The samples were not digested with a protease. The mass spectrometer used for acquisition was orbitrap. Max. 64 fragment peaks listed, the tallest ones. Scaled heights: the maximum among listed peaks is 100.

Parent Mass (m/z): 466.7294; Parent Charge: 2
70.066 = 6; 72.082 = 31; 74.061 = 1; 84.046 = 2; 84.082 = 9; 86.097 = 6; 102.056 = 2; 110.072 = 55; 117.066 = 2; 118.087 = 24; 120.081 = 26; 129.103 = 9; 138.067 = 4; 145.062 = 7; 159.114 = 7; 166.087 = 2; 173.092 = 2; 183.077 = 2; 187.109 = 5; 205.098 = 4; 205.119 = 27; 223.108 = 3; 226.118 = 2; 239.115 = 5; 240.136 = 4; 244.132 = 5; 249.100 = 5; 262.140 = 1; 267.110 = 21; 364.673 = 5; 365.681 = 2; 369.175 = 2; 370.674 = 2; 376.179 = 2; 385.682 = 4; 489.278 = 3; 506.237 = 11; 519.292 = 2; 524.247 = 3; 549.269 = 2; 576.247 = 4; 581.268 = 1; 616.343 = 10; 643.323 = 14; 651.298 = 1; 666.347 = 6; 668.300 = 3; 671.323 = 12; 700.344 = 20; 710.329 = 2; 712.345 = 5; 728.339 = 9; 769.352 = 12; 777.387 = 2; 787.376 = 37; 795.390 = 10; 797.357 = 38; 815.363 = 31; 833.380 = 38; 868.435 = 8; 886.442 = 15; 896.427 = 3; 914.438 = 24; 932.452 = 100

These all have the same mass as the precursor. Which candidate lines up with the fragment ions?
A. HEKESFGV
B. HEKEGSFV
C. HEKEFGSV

Chosen: C (HEKEFGSV). In terms of matched b and y ions, the counts are 6 for A, 8 for B and 11 for C.

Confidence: 0.99
Annotated peaks:
| m/z | ion |
|---|---|
| 72.082 | imm V |
| 84.046 | imm E-18 |
| 84.082 | imm K-17 |
| 102.056 | imm E |
| 110.072 | imm H |
| 117.066 | int(GS-28) |
| 118.087 | y1 |
| 120.081 | imm F |
| 145.062 | int(GS) |
| 187.109 | y2-18 |
| 205.098 | int(FG) |
| 205.119 | y2 |
| 239.115 | a2 |
| 244.132 | y3-18 |
| 249.100 | b2-18 |
| 262.140 | y3 |
| 267.110 | b2 |
| 364.673 | b6^2 |
| 506.237 | b4-18 |
| 524.247 | b4 |
| 643.323 | a5 |
| 666.347 | y6 |
| 671.323 | b5 |
| 700.344 | a6 |
| 710.329 | b6-18 |
| 728.339 | b6 |
| 777.387 | y7-18 |
| 787.376 | a7 |
| 795.390 | y7 |
| 797.357 | b7-18 |
| 815.363 | b7 |
| 932.452 | precursor |